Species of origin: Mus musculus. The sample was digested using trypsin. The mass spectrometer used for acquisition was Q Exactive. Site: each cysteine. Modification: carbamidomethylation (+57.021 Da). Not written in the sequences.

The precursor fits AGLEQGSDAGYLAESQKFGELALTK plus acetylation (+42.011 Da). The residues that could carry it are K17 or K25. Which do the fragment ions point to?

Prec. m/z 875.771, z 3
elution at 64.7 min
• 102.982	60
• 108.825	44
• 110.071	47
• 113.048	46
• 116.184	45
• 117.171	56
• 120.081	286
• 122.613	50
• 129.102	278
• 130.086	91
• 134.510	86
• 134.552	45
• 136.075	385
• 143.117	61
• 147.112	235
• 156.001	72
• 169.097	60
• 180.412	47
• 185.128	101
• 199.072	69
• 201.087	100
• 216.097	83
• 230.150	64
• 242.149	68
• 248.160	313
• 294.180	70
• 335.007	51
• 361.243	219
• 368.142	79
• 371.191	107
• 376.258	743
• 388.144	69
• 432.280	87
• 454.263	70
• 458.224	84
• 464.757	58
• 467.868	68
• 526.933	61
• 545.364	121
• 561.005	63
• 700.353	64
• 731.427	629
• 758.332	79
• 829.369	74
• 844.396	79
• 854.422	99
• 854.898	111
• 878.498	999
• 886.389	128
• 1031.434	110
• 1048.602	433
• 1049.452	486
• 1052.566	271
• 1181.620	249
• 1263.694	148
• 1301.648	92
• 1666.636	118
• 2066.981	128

Evidence: y_2 at 248.160, y_7 at 731.427 and y_8 at 878.498. Fits K17. Does not fit K25. The site is K17, and the peptide is written AGLEQGSDAGYLAESQK(ac)FGELALTK.

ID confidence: 99%
Matched peaks: 147.112 y_1, 248.160 y_2, 361.243 y_3, 432.280 y_4, 545.364 y_5, 731.427 y_7, 878.498 y_8, 1048.602 y_9, 1263.694 y_11, 242.149 b_3, 371.191 b_4, 758.332 b_8, 829.369 b_9, 886.389 b_10, 1049.452 b_11, 129.102 y_1-H2O, 130.086 y_1-NH3, 230.150 y_2-H2O, 1031.434 b_11-H2O, 185.128 int LA, 201.087 int AE, 216.097 int SQ, 388.144 int QGSD, 120.081 imm. F, 136.075 imm. Y, 143.117 imm. K(ac)